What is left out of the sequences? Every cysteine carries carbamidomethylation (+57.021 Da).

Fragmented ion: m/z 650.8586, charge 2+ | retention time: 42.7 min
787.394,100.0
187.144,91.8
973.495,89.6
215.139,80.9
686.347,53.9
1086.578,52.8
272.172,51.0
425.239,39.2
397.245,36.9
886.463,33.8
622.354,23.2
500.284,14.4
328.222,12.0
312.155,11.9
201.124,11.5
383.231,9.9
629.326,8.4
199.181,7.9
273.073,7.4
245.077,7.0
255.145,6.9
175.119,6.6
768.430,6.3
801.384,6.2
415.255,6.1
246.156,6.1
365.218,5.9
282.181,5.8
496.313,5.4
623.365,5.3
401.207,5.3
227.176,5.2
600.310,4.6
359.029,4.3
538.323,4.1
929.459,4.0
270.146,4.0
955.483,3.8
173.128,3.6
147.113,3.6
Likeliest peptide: TLLSVTGEVEPR (confidence 0.99)
Theoretical neutral mass: 1299.7034 Da | Error: -0.6 ppm | Intensity explained: 81% | Measured neutral mass: 1299.703 Da | Residues the ladder does not order: T1-L2, V9-E10
Annotation:
787.394	y7
187.144	a2
973.495	y9
215.139	b2
686.347	y6
1086.578	y10
272.172	y2
397.245	b4-H2O
886.463	y8
500.284	y4
328.222	b3
201.124	int LS
629.326	y5
199.181	int LL-CO
255.145	y2-NH3
175.119	y1
415.255	b4
496.313	b5-H2O
227.176	int LL
955.483	y9-H2O
173.128	int LS-CO

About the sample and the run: The sample comes from Homo sapiens. Fragment ions were generated by HCD.